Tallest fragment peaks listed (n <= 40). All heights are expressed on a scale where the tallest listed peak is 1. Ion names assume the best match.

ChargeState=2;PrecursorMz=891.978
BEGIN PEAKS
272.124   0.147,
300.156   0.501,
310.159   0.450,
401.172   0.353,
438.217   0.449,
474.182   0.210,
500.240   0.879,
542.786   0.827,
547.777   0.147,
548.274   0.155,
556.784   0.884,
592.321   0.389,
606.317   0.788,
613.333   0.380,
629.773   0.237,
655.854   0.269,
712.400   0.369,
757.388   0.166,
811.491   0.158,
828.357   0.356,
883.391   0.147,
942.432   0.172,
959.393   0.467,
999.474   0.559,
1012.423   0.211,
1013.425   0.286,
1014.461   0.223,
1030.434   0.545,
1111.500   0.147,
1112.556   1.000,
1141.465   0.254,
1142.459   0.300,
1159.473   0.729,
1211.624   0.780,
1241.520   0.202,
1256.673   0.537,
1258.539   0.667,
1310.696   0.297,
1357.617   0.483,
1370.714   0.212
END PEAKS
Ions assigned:
1256.673: y11
1370.714: y12
300.156: b3
606.317: b6-H2O
Matches:
1) IADINPNDIESIEVLK | 60%
2) other | 40%
Precursor neutral mass: 1781.941 Da

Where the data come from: Sample species: Myxococcus xanthus. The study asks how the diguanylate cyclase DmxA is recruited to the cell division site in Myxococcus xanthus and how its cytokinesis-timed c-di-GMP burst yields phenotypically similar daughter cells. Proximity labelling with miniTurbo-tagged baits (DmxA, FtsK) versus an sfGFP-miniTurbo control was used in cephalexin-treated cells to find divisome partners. The sample: material: cells; treatment: biotin 100 µM and cephalexin 35 µg/ml; time: 4 h; medium: 1% CTT liquid medium; extract: streptavidin enrichment of biotinylated proteins, on-bead tryptic digest. Proteins were proteolysed with trypsin. Recorded with HCD fragmentation (instrument: Orbitrap Exploris 480).